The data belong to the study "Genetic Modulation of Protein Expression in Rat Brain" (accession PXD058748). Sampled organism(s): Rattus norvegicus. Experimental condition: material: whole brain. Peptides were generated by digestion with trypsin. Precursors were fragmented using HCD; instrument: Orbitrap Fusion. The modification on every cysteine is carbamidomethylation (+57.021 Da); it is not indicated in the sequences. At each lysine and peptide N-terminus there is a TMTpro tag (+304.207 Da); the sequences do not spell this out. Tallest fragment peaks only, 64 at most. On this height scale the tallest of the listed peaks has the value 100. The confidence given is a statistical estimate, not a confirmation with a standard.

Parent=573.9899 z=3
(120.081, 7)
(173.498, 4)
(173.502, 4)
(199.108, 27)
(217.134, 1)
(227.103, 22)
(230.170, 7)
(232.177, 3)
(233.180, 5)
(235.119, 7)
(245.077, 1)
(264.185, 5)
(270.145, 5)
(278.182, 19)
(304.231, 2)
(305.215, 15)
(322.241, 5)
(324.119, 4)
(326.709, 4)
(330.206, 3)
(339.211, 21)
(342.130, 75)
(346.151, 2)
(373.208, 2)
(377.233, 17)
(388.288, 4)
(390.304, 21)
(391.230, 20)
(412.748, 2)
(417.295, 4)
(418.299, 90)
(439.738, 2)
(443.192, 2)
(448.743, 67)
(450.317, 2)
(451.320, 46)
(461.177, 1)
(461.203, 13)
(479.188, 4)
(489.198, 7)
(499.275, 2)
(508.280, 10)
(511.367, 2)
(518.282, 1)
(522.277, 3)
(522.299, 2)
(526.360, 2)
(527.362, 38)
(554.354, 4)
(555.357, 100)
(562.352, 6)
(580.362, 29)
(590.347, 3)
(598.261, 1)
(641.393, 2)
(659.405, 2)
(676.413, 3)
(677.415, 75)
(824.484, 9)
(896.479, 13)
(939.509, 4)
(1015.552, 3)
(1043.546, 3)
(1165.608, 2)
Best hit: LHPEDFPEK - secure, 99%
Calculated monoisotopic mass: 1718.9489 Da
Cleavages seen: 8 of 8
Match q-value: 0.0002
Protein: NADH dehydrogenase [ubiquinone] 1 subunit C2 (Ndufc2, A6I691)
Location: 96-104
Protein's organism: Rattus norvegicus
Residues the ladder does not order: none
Annotated peaks: 120.08 -> immonium F, 199.11 -> int(PE-CO), 227.10 -> int(PE), 235.12 -> int(HP), 245.08 -> int(ED), 278.18 -> b2(2+), 305.22 -> intact tag, 324.12 -> int(PED-H2O), 326.71 -> b3(2+), 330.21 -> y3-H2O(2+), 339.21 -> y3(2+), 342.13 -> int(PED), 390.30 -> a1, 391.23 -> b4(2+), 412.75 -> y4(2+), 418.30 -> b1, 439.74 -> b5-H2O(2+), 448.74 -> b5(2+), 451.32 -> y1, 479.19 -> int(HPED), 489.20 -> int(PEDF), 522.28 -> b6(2+), 527.36 -> a2, 555.36 -> b2, 562.35 -> y2-H2O, 580.36 -> y2, 659.41 -> y3-H2O, 677.42 -> y3, 824.48 -> y4, 896.48 -> b5, 939.51 -> y5, 1015.55 -> a6, 1043.55 -> b6, 1165.61 -> y7